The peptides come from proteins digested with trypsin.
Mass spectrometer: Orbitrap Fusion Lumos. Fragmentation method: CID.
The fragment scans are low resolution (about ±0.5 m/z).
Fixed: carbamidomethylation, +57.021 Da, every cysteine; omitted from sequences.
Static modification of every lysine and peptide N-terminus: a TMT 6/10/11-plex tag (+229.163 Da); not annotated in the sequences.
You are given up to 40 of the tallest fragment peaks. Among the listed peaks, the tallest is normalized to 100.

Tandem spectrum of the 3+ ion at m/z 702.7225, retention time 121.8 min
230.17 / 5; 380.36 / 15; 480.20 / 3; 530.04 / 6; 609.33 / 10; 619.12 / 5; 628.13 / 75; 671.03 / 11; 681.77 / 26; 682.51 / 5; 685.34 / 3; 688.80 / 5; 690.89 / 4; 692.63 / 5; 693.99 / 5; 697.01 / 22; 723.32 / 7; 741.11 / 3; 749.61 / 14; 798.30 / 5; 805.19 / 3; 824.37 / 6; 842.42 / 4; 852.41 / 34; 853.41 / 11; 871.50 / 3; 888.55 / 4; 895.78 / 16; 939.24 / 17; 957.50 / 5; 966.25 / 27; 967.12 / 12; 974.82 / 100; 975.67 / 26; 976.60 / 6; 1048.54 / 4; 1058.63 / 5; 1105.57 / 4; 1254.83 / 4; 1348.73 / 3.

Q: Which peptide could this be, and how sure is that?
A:
1. SYENEPVGIENLKR | very strong, 99%

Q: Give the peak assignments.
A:
ion	m/z
y9^2+	628.13
b5	852.41
b13^2+	966.25
parent-H2O^3+	697.01
y13^2+	895.78
y4^2+	380.36
y11^2+	749.61
b5 iso1	853.41
b3	609.33
b4	723.32
y7^2+	530.04
a5	824.37
b13-H2O^2+	957.50
y7	1058.63
y10^2+	692.63
y5	888.55
b8	1105.57
y9	1254.83
b7	1048.54
y5-NH3	871.50
b2	480.20

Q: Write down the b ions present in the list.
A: b2, b3, b4, b5, b7, b8 and b13.

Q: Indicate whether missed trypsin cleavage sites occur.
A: 1, C-terminal to K13.